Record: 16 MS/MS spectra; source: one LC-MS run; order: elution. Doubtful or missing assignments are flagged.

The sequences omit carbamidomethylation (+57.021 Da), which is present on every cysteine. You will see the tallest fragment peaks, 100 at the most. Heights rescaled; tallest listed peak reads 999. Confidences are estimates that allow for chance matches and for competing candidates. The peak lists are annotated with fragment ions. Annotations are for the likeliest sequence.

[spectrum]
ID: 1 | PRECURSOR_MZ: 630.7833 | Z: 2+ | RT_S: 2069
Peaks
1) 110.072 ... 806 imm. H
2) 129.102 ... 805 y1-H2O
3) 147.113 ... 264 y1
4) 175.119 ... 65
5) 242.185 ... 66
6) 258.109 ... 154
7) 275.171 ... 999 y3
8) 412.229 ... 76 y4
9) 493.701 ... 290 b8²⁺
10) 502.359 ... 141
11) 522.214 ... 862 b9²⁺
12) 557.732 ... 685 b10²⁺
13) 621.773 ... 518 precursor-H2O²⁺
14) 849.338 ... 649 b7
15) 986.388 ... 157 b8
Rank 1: RDEDDAFHGAK
Probability correct: 90%
Modifications: none

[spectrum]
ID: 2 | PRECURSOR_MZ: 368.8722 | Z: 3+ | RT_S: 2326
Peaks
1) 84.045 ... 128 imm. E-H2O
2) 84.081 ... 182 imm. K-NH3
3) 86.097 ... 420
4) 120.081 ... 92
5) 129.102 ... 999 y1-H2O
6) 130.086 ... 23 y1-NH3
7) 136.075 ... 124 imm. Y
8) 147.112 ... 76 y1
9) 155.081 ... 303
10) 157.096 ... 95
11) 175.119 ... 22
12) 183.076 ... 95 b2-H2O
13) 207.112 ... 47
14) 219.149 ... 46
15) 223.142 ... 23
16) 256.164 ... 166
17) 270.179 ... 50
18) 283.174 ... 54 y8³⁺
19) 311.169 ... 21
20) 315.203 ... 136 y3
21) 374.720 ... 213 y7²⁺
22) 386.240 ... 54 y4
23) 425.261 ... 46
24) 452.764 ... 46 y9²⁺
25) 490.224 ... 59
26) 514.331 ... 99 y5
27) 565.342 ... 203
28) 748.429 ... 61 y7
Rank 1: EAGVAYKAPAK
Probability correct: 95%
Modifications: none

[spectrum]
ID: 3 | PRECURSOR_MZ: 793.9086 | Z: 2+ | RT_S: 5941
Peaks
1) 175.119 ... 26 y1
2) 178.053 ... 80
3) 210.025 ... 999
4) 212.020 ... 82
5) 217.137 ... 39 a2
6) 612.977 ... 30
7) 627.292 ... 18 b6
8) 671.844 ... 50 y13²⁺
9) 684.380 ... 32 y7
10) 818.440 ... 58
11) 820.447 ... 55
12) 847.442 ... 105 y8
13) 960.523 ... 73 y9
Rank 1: MLSTGHLYNGPAAVR
Probability correct: 90%
Modifications: none

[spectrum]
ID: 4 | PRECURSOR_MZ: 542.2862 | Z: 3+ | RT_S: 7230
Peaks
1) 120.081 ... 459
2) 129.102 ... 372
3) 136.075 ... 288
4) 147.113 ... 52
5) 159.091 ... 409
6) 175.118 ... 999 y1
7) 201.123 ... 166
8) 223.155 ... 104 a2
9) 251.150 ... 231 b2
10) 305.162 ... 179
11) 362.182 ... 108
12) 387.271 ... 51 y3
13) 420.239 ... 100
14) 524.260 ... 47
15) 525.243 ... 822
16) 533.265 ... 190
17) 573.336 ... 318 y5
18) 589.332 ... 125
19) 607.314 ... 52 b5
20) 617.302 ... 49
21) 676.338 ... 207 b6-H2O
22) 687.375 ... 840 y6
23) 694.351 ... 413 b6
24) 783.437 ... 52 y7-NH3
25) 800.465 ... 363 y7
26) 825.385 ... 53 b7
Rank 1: HIIENSMLNGEVIR
Probability correct: 99%
Modifications: none

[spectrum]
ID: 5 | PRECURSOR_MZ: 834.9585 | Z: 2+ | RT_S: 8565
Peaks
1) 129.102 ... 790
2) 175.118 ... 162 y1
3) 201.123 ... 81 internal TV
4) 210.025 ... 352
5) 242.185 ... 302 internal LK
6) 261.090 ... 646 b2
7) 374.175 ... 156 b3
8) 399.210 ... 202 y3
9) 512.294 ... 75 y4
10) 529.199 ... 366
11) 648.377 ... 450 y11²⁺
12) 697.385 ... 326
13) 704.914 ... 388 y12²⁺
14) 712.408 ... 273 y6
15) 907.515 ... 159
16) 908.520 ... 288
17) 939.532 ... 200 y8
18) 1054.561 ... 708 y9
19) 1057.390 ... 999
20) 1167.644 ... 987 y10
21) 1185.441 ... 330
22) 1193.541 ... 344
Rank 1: MELKLDNLTVIHSR
Probability correct: 99%
Modifications: none

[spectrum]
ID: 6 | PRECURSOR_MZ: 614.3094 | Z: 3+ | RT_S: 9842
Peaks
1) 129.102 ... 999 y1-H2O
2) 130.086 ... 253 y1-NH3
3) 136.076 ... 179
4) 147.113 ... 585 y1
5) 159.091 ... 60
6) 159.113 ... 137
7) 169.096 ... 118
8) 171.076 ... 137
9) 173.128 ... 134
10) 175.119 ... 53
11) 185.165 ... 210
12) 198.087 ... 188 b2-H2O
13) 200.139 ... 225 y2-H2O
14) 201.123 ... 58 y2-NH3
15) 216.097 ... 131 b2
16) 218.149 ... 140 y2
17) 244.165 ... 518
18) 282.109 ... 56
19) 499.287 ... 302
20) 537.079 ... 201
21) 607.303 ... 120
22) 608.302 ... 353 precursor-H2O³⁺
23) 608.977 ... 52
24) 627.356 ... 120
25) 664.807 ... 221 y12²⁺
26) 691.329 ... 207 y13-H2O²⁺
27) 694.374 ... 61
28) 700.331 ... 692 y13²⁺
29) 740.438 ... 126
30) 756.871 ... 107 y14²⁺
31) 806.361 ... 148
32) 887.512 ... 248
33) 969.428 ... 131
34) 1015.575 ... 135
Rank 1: QSLIADMDDHELLAAAK
Probability correct: 45%
Runners-up: QSLIADMDDHEILAAAK, 45%
The I/L forms fit the peaks equally well.

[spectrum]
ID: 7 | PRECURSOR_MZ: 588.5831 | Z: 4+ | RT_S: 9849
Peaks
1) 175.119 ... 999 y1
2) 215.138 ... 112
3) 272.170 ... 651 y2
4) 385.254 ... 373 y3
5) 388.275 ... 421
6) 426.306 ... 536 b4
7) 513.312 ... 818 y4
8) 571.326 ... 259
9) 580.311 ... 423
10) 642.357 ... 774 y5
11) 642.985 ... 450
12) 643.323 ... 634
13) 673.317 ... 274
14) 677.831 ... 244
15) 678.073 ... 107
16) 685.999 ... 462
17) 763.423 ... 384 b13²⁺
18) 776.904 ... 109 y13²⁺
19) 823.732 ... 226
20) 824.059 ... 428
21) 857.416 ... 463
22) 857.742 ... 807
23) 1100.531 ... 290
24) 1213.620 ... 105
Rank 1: ALKLPLYTQRPEDLAEQLPR
Probability correct: 90%
Modifications: none

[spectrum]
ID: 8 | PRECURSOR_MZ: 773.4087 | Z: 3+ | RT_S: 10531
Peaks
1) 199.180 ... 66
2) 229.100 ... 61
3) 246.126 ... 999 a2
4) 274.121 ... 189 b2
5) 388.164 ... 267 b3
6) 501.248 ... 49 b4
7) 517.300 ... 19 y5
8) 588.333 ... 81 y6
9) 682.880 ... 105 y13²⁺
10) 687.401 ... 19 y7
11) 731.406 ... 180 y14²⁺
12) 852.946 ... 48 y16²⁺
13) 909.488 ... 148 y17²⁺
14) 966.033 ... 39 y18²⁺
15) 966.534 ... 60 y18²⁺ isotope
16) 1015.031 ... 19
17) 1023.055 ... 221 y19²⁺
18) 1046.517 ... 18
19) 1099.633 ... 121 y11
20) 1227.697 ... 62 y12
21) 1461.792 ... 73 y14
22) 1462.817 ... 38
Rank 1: CINLLENPHQGEILVAGEALK
Probability correct: 99%
Modifications: only the fixed ones

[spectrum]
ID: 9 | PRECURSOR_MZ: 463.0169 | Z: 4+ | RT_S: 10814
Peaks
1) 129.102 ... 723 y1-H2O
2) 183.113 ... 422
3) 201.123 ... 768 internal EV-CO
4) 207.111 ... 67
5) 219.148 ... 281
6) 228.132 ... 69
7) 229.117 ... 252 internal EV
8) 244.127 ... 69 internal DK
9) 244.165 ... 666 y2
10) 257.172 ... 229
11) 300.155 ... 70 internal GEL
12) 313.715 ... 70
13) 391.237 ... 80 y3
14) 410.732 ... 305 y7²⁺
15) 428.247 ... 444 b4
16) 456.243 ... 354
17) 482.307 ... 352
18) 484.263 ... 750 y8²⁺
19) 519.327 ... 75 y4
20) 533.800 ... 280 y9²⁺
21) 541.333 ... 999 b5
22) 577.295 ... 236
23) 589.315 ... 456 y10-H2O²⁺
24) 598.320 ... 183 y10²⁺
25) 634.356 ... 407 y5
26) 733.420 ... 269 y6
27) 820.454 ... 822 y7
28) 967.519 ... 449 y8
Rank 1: LKGELLEVFSVDKFPK
Probability correct: 99%
Modifications: none

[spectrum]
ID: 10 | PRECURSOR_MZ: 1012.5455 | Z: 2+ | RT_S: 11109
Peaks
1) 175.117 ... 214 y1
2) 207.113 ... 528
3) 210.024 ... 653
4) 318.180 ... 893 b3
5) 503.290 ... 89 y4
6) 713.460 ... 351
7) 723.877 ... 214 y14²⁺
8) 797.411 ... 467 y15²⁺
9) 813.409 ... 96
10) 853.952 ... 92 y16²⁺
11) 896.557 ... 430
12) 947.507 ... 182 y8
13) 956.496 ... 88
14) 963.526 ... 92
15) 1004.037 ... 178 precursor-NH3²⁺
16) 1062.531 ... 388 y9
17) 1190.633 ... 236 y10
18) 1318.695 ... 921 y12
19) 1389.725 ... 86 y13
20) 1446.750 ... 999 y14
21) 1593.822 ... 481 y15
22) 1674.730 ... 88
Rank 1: LGFLFGAGAKDTTLENTLR
Probability correct: 99%
Modifications: none

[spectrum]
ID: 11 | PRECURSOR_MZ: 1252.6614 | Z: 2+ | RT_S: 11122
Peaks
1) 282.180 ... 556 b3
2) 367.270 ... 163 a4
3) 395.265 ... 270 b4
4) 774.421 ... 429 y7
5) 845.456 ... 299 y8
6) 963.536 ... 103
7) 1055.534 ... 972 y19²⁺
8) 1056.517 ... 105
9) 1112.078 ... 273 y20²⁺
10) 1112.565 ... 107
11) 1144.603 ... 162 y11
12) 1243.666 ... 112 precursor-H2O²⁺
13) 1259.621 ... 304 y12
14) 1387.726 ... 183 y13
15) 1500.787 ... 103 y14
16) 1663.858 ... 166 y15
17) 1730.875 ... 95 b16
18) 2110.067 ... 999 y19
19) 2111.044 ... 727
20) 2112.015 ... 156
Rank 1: APLLPEGYYLKDEAVAPAFNAVR
Probability correct: 90%
Modifications: none

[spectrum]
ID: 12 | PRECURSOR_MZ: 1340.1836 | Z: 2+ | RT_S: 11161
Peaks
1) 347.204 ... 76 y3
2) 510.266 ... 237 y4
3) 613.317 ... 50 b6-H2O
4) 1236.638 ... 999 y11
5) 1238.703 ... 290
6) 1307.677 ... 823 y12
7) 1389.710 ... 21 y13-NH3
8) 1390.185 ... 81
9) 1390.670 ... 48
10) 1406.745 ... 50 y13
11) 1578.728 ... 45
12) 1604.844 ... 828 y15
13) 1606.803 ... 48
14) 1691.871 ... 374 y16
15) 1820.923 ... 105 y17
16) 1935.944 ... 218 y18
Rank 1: ILSETSLDESPTVAPNGTMLIYATR
Probability correct: 90%
Modifications: none

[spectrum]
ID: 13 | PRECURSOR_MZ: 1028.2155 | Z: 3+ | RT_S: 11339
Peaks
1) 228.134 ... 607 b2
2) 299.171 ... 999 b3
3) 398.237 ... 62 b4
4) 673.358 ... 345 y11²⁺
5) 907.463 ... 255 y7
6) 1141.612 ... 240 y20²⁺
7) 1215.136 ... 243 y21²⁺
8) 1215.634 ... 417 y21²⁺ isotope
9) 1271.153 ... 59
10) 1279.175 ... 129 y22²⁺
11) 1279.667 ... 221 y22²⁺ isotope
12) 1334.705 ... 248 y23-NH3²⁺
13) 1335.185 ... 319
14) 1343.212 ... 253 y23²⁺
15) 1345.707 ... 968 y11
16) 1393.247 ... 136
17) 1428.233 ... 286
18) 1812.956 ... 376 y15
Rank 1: VQAVQQFGGNIKPEQLPVELFEEQAKR
Probability correct: 90%
Modifications: none

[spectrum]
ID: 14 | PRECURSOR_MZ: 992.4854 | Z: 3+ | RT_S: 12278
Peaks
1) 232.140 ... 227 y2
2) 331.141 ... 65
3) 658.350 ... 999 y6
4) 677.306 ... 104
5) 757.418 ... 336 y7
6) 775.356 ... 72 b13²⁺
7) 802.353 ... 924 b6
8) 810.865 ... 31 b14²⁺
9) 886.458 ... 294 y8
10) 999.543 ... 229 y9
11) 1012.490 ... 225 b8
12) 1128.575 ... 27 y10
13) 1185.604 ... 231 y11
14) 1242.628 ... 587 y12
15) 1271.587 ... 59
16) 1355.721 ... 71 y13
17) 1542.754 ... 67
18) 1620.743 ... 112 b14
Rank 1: HLYCEVPISYTDAALGGELEVPTLDGR
Probability correct: 90%
Modifications: only the fixed ones

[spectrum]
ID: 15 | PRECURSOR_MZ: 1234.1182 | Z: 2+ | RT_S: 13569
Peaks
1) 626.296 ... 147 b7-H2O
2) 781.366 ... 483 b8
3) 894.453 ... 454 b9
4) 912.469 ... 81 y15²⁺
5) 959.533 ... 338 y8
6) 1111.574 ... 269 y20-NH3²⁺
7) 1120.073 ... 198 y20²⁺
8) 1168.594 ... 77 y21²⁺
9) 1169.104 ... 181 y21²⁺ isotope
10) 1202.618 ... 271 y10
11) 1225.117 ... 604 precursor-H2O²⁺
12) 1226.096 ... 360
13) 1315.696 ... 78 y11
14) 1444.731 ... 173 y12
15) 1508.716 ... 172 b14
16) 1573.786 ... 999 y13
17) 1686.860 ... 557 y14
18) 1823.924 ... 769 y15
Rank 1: MPSGGTIHIEEIQDQVELALMR
Probability correct: 90%
Modifications: none

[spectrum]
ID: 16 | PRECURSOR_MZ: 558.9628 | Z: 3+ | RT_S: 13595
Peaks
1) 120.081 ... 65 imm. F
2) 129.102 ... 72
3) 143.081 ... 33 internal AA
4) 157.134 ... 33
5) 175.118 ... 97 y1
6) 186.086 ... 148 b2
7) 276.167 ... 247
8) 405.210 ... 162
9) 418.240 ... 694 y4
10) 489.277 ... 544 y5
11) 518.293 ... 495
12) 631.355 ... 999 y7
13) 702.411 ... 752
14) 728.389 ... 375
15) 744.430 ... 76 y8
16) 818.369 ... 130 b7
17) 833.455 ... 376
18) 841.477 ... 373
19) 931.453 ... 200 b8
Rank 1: GQEQFLDLLAAAGVSR
Probability correct: 90%
Modifications: none
Further peaks fit a co-eluting peptide: KLSVADNIMAILETR/3 at m/z 558.65, with y2 276.167, y3 405.210, y4 518.293, y6 702.411, b7 728.389, y7 833.455, b8 841.477

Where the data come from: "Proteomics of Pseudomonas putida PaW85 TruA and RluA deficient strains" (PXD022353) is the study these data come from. Biological source: Pseudomonas putida KT2440. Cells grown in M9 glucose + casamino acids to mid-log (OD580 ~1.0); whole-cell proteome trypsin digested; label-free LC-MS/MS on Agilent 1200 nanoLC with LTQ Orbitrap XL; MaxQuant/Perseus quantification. Digest: trypsin. Data acquired on LTQ Orbitrap XL.